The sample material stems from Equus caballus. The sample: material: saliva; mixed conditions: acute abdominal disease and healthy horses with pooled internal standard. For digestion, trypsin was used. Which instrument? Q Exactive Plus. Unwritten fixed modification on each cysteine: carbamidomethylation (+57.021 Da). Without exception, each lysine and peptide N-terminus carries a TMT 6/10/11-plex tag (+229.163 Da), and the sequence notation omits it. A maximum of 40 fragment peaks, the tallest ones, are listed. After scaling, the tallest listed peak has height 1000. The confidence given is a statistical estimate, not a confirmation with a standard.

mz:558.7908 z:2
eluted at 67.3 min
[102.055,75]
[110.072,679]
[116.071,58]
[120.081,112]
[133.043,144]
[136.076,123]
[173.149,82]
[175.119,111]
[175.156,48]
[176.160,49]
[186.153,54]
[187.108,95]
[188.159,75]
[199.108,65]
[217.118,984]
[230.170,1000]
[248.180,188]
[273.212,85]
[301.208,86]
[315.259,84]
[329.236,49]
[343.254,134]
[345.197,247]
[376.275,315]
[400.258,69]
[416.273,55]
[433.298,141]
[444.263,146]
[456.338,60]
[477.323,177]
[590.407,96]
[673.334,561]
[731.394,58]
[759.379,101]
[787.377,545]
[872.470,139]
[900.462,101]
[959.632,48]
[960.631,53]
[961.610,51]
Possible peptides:
- DVNDNLPT (98%)
Modifications: only the fixed ones
Formula: C44[13C]4H78N11[15N]O18
Theoretical neutral mass: 1115.5662 Da
Precursor error: +0.8 ppm
Organism: Equus caballus
Neutral mass: 1115.567 Da
Fragment matches: 230.170 is intact tag; 217.118 is y2+; 673.334 is b4+; 787.377 is b5+; 345.197 is b1+; 444.263 is b2+; 872.470 is a6+; 759.379 is a5+; 900.462 is b6+; 102.055 is y1-H2O+; 199.108 is y2-H2O+; 416.273 is a2+